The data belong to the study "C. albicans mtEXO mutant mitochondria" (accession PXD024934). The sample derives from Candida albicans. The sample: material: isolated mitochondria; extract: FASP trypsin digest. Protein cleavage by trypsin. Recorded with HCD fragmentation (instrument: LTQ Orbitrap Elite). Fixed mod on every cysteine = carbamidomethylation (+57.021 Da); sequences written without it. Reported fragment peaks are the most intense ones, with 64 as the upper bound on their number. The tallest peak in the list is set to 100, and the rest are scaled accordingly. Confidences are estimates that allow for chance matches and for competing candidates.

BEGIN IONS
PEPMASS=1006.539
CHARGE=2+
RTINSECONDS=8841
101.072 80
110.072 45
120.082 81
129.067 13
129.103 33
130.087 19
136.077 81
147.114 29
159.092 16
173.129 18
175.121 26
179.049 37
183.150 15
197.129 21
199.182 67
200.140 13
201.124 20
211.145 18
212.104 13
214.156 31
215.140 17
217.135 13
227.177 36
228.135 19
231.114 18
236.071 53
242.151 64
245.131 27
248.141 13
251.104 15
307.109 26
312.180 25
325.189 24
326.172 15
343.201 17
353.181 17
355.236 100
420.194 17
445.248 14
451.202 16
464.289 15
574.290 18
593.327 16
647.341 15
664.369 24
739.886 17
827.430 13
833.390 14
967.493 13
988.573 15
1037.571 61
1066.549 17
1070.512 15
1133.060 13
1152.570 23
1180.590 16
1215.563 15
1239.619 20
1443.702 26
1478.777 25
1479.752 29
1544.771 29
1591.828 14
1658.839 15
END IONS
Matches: {"IIQLTGFSDPIYAEAFVK": "90%"}
Chemical formula: C96H146N20O27; Intensity explained: 47%; Bonds covered: 10 of 17; From protein: Coatomer subunit beta (SEC26, Q5A6M6); Position in protein: 714-731
Ions assigned: 101.07 [imm Q], 120.08 [imm F], 129.10 [y1-18], 130.09 [y1-17], 136.08 [imm Y], 147.11 [y1], 199.18 [a2], 227.18 [b2], 325.19 [QLT-18 internal], 326.17 [DPI internal], 343.20 [QLT internal], 355.24 [b3], 445.25 [PIYA internal], 464.29 [y4], 574.29 [PIYAE internal], 593.33 [y5], 647.34 [y6-17], 664.37 [y6], 827.43 [y7], 1037.57 [y9], 1239.62 [y11], 1544.77 [y14]